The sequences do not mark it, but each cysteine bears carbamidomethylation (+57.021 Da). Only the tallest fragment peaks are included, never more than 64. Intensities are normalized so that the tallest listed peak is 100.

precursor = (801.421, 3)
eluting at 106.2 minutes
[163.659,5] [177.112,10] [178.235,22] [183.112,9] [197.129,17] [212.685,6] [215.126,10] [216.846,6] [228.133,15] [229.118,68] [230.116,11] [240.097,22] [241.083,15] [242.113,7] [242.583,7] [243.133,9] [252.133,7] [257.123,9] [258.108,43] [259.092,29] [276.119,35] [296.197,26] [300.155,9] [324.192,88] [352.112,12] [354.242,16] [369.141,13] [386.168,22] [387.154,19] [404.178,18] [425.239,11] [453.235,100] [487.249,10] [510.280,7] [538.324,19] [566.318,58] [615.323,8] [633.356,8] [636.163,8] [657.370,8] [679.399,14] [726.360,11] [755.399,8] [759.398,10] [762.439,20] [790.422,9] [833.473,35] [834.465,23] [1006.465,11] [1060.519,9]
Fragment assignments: y2 +QE = 276.119 | y3 +Q = 404.178 | y10 = 1060.519 | b3 +[Gln->pyro-Glu]-QIV = 324.192 | b4 +E = 453.235 | b5 +I = 566.318 | b6 +L = 679.399 | y2-H2O = 258.108 | y2-NH3 = 259.092 | y3-H2O = 386.168 | y3-NH3 = 387.154 | b7-H2O = 762.439 | b8-H2O = 833.473 | b8-NH3 = 834.465 | a2 = 197.129 | a3 = 296.197 | a4 = 425.239 | a5 = 538.324 | QV internal = 228.133 | VE internal = 229.118 | EI internal = 243.133 | QQ internal = 257.123
Putative peptide: [Gln->pyro-Glu]-QIVEILTAYASAVGIGTTQVQQE - good
Modified residues: cyclisation to pyroglutamate on the N-terminus | Theoretical neutral mass: 2401.2377 Da | Share of listed intensity explained: 70% | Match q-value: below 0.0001 | Protein match: MICOS complex subunit Mic60 (Immt, Q8CAQ8) | Protein positions: 735-757 | Organism: Mus musculus | Observed mass: 2401.241 Da | Order not shown by the fragments: Q1-V3, T7-V13, G14-V20, Q22-E23

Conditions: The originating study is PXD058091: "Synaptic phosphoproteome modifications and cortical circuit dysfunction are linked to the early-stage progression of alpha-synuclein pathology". Source species: Mus musculus. Conditions of this sample: strain: C57; material: sensorimotor cortex homogenate; treatment: alpha-synuclein preformed fibrils; time: 3 months post-injection; extract: phosphopeptide enrichment (PolyMAC). Protease for the digest: trypsin. Fragmentation: HCD; instrument: Orbitrap Fusion Lumos.